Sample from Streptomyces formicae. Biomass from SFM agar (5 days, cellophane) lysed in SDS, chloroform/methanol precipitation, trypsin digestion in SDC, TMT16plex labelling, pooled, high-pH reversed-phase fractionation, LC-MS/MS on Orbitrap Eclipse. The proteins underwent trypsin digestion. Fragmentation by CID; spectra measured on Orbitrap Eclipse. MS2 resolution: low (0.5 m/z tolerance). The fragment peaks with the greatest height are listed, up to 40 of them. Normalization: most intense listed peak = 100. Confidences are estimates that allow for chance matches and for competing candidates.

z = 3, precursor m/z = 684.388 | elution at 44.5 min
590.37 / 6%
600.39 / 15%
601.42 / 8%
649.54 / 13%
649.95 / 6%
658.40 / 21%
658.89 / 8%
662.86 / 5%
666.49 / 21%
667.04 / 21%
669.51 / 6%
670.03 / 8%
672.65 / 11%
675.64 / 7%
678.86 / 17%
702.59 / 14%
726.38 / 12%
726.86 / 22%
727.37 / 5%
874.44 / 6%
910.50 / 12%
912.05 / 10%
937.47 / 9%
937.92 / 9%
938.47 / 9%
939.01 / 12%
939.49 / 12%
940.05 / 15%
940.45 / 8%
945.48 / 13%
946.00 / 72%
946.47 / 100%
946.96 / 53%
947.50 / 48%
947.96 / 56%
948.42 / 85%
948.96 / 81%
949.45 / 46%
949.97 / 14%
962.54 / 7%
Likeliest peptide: [TMTpro]-GNGGPSSTGK[TMTpro]PTLNR [fairly high, 90%]
PTMs: a TMTpro tag on the N-terminus and a TMTpro tag on K10
Elemental formula: C74[13C]14H149N23[15N]4O28
Theoretical neutral mass: 2050.1416 Da
Stretches of unproven order: G1-G4, P5-T8, G9-K10, P11-N14
Fragment annotation: b4 = 590.37, y5 = 600.39, b5-H2O = 669.51, b10++ = 726.86, b14++ = 939.49, b8 = 962.54